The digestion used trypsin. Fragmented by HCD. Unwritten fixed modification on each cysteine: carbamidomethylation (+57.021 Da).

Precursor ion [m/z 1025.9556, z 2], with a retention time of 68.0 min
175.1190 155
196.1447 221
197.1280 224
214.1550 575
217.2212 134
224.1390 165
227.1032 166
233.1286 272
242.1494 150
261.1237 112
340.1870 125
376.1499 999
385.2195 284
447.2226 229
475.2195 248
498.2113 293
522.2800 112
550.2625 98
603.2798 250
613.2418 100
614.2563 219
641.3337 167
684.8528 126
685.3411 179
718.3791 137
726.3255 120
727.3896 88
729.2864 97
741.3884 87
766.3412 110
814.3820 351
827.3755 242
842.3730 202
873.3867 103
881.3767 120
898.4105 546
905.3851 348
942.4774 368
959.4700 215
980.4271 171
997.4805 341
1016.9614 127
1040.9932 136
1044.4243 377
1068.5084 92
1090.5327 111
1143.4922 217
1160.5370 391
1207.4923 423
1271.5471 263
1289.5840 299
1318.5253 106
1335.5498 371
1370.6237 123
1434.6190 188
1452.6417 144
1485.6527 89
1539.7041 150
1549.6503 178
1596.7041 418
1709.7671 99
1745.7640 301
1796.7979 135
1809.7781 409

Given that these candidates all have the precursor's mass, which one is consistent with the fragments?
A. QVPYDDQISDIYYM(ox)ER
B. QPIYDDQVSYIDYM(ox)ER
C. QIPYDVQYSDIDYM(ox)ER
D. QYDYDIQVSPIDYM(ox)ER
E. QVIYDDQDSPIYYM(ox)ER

The answer is C, QIPYDVQYSDIDYM(ox)ER.

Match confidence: 99%
Fragment ions:
| m/z | ion |
|---|---|
| 175.1190 | y1 |
| 614.2563 | y4 |
| 729.2864 | y5 |
| 842.3730 | y6 |
| 1044.4243 | y8 |
| 1207.4923 | y9 |
| 1335.5498 | y10 |
| 1434.6190 | y11 |
| 1549.6503 | y12 |
| 905.3851 | y14 2+ |
| 242.1494 | b2 |
| 550.2625 | y4-CH4SO |
| 980.4271 | y8-CH4SO |
| 1143.4922 | y9-CH4SO |
| 1271.5471 | y10-CH4SO |
| 1318.5253 | y10-NH3 |
| 1370.6237 | y11-CH4SO |
| 1485.6527 | y12-CH4SO |
| 1745.7640 | y14-CH4SO |
| 873.3867 | y14-CH4SO 2+ |
| 224.1390 | b2-H2O |
| 214.1550 | a2 |
| 376.1499 | PYD internal |
| 475.2195 | PYDV internal |
| 603.2798 | PYDVQ internal |
| 766.3412 | PYDVQY internal |